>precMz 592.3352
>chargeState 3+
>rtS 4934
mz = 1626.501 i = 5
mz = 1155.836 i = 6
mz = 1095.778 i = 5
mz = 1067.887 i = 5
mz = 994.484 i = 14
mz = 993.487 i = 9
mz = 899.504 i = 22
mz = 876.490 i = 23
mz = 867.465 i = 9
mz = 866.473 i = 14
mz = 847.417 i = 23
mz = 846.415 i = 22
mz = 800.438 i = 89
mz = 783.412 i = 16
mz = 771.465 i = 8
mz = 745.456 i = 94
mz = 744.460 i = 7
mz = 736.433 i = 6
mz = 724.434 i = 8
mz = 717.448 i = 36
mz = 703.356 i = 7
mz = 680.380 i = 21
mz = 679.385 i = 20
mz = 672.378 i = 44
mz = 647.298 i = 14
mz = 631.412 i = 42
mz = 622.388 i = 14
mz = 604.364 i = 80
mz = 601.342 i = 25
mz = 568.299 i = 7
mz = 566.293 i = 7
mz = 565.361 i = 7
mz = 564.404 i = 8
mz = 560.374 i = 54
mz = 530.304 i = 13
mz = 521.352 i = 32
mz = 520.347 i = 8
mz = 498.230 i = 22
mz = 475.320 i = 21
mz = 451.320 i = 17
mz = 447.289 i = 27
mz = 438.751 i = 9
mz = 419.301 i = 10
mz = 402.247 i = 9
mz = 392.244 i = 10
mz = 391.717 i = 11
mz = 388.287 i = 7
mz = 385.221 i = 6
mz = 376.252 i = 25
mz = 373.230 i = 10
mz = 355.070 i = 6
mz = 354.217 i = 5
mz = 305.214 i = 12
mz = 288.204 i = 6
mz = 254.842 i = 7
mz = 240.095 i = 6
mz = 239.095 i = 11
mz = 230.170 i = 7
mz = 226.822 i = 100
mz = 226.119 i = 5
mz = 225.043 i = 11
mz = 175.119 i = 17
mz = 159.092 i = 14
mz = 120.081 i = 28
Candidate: [TMTpro]-AALANMVQAAQNLR
Reliability: 0.99
Modified residues: a TMTpro tag on the N-terminus | Calculated mass: 1773.9844 Da | Matched intensity: 42% | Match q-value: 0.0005 | Neutral mass: 1773.984 Da
Fragment assignments: 175.119 [y1], 288.204 [y2], 402.247 [y3], 530.304 [y4], 601.342 [y5], 672.378 [y6], 800.438 [y7], 899.504 [y8], 376.252 [b1], 447.289 [b2], 560.374 [b3], 631.412 [b4], 745.456 [b5], 876.490 [b6], 385.221 [y3-NH3], 783.412 [y7-NH3], 305.214 [cleaved tag]

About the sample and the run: The protease used was trypsin. Instrument of acquisition: Orbitrap Fusion Lumos.